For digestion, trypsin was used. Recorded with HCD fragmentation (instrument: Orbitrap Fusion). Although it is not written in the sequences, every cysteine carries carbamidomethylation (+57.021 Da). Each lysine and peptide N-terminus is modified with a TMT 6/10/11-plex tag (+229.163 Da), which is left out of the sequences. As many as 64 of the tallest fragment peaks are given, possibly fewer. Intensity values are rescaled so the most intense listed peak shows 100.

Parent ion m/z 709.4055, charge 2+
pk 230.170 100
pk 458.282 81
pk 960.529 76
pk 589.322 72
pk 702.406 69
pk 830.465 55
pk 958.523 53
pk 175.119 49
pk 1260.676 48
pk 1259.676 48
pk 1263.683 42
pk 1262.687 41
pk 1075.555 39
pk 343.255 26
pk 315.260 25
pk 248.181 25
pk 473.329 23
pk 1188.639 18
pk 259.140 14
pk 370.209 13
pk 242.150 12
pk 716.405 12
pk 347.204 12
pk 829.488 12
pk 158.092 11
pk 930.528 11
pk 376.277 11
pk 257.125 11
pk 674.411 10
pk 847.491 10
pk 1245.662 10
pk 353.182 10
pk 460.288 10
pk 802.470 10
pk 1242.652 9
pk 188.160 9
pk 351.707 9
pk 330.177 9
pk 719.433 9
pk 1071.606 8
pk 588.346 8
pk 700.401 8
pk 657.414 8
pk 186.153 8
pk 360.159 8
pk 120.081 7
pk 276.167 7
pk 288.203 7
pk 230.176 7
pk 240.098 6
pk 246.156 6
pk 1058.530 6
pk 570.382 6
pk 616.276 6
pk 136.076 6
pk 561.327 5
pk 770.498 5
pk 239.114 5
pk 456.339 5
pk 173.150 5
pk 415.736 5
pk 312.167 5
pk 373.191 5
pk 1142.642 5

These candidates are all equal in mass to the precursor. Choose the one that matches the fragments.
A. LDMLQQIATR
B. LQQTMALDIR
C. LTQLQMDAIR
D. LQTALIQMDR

Answer: A (LDMLQQIATR). Matching b and y ions: 17 for A, 4 for B, 4 for C and 3 for D.

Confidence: secure
Fragment annotation: 158.092 y1-NH3, 175.119 y1, 230.170 whole tag, 242.150 internal LQ, 257.125 internal QQ, 259.140 y2-NH3, 276.167 y2, 315.260 a1, 330.177 y3-NH3, 343.255 b1, 347.204 y3, 360.159 internal DML, 370.209 internal LQQ, 373.191 internal MLQ, 458.282 b2, 460.288 y4, 561.327 a3, 588.346 y5, 589.322 b3, 674.411 a4, 700.401 precursor-H2O 2+, 702.406 b4, 716.405 y6, 802.470 a5, 829.488 y7, 830.465 b5, 930.528 a6, 958.523 b6, 960.529 y8, 1058.530 y9-NH3, 1071.606 b7, 1075.555 y9, 1142.642 b8